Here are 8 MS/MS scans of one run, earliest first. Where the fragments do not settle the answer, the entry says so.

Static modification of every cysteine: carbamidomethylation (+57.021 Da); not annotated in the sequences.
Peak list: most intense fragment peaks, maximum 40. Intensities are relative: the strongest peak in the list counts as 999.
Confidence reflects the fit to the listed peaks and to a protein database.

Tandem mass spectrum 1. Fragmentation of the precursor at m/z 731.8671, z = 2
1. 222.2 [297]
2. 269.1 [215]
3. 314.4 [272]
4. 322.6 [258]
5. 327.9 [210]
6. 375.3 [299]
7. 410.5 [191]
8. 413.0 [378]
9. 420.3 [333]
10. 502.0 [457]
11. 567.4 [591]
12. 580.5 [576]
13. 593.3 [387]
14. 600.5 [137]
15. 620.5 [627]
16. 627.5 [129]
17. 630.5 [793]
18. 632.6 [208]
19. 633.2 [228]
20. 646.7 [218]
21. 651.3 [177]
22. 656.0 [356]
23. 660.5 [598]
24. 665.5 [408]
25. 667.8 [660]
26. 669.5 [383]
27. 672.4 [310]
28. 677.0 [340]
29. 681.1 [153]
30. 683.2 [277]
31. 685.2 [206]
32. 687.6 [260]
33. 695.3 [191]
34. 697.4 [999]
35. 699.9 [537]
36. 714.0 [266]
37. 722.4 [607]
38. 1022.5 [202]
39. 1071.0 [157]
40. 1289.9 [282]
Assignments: no assignments
Candidates: unidentified

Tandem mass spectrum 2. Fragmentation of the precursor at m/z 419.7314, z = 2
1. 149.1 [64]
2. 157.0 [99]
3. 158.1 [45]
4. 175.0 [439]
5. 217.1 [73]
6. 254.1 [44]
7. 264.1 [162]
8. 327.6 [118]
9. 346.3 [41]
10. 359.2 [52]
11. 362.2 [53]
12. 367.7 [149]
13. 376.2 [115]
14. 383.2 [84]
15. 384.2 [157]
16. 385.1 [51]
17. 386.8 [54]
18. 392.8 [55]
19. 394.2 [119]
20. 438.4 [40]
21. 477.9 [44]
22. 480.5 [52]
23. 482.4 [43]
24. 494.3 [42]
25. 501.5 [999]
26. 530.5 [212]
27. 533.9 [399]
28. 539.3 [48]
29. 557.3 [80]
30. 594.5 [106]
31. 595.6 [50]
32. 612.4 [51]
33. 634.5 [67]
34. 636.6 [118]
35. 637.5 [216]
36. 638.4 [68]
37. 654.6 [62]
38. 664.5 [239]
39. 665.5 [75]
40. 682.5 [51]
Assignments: y1 +R 175.0, y6 682.5, b3 +RLG 327.6, b5 +SS 501.5, b6 +Y 664.5, y4-H2O 494.3
Candidates:
- RLGSSYR, very low
- RIGSSYR, very low

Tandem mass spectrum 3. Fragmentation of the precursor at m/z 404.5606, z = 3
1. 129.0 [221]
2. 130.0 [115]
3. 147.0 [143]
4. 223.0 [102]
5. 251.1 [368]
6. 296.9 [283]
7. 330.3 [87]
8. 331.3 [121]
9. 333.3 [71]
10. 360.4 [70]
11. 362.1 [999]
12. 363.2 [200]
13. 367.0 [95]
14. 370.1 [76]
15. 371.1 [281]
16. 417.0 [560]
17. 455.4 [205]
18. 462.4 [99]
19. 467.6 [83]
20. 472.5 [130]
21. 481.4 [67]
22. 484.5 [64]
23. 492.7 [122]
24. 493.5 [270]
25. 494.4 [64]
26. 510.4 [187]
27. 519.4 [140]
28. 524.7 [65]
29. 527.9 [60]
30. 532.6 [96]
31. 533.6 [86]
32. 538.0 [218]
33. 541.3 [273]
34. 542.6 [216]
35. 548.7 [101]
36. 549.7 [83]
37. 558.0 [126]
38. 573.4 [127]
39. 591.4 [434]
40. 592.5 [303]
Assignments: y1 +K 147.0, y3 +SV 333.3, y4 +E 462.4, y5 +E 591.4, y6²⁺ +K 360.4, y7²⁺ +L 417.0, y8²⁺ +E 481.4, y9²⁺ +L 538.0, b3-H2O 362.1, b2 or b6³⁺ 251.1, b3-H2O+i 363.2
Candidates:
- HLELKEESVK, high
Modified residues: none
Error: +3.5 ppm
Matched intensity: 44%
Order not fixed by the main ion series: S8-V9

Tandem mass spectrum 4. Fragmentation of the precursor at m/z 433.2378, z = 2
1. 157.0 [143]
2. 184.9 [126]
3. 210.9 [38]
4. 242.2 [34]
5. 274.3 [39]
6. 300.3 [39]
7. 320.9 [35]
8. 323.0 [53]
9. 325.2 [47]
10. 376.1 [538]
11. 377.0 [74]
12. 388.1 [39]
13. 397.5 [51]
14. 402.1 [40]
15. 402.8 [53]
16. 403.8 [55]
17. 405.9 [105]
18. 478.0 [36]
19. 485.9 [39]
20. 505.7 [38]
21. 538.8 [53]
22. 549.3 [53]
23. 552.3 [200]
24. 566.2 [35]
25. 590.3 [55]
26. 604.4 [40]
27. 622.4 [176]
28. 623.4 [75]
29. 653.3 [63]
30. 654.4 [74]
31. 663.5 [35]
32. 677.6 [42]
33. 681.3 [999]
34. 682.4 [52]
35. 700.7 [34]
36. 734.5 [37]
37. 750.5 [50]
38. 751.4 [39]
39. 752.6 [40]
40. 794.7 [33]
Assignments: no assignments
Candidates: not identified

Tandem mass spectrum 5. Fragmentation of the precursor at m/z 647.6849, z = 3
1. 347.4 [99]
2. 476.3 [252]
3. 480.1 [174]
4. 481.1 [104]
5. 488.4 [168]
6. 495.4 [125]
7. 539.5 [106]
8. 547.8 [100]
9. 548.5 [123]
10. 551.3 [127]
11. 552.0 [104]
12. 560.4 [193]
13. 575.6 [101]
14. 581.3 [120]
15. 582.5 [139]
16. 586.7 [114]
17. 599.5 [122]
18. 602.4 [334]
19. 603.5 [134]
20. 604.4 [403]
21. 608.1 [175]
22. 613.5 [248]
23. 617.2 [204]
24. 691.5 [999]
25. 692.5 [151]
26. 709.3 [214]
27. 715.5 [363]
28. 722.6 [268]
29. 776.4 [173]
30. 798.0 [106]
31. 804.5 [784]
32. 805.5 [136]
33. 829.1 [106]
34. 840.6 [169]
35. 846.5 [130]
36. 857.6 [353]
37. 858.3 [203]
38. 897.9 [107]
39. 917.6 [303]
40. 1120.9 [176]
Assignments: y3 +GDR 347.4, y4 +E 476.3, y5 +Q 604.4, y6 +S 691.5, y7 +I 804.5, y8 +I 917.6, y11²⁺ +PTV 608.1, y13²⁺ +TK 722.6, y15²⁺ +NV 829.1, y16²⁺ +G 857.6, b15²⁺ 798.0, b6-H2O 581.3, b6-NH3 582.5, b11-H2O²⁺ 560.4, b12-H2O²⁺ 617.2, y6+i 692.5, y7+i 805.5
Candidates:
- QVGNVTKPTVIISQEGDR, high
Modified residues: none
Error: +0.1 ppm
Matched intensity: 56%
Order not fixed by the main ion series: Q1-V2, N4-V5, T6-K7, P8-V10, G16-R18

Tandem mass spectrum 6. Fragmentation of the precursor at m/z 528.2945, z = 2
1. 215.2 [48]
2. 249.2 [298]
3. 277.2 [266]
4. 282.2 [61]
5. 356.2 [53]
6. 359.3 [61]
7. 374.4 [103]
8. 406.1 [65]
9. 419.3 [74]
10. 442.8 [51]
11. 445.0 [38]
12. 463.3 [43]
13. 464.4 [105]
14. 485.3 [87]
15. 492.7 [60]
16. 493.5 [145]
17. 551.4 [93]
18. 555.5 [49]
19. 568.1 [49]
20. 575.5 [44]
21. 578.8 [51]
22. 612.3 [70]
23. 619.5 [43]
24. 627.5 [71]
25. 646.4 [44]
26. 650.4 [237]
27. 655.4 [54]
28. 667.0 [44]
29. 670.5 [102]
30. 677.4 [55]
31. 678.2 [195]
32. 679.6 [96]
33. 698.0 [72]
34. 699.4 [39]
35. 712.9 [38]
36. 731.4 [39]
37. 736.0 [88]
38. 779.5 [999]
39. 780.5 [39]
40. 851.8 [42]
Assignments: no assignments
Candidates: unknown

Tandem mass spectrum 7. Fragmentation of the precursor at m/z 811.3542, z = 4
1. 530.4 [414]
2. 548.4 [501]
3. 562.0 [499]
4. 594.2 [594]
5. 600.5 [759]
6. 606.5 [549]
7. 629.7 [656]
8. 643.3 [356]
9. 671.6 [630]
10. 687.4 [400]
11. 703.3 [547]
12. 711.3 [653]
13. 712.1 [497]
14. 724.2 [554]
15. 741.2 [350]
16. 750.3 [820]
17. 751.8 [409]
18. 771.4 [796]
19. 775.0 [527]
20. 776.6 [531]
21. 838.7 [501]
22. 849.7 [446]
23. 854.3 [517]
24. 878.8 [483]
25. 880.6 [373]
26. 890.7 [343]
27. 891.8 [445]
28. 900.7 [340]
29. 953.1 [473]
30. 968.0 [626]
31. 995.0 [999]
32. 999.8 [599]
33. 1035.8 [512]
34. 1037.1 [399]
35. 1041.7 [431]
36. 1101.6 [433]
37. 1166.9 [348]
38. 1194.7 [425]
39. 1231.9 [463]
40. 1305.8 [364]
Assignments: no assignments
Candidates: no peptide assigned

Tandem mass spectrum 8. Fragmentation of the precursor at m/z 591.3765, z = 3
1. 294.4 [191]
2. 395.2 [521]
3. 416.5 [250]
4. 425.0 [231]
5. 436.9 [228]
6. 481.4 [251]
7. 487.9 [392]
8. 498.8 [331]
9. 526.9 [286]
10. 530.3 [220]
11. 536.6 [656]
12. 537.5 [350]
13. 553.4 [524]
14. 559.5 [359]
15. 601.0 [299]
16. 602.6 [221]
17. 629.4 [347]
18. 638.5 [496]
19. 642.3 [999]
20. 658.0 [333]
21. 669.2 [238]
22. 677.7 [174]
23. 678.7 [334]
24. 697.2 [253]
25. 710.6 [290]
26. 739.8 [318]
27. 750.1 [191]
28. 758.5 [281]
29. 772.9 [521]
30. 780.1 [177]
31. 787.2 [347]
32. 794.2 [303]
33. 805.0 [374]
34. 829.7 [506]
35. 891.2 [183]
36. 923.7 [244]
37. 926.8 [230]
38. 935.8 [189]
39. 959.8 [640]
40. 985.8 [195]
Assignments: no assignments
Candidates: unknown

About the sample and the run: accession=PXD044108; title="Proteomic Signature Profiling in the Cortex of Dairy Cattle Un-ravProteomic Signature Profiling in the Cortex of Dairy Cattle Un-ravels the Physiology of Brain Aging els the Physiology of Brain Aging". The sample was sourced from Bos taurus. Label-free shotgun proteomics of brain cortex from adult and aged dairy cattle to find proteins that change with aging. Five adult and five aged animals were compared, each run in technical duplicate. Enzyme: trypsin. Which instrument and fragmentation? LTQ Orbitrap and CID. MS2 resolution: low (0.5 m/z tolerance).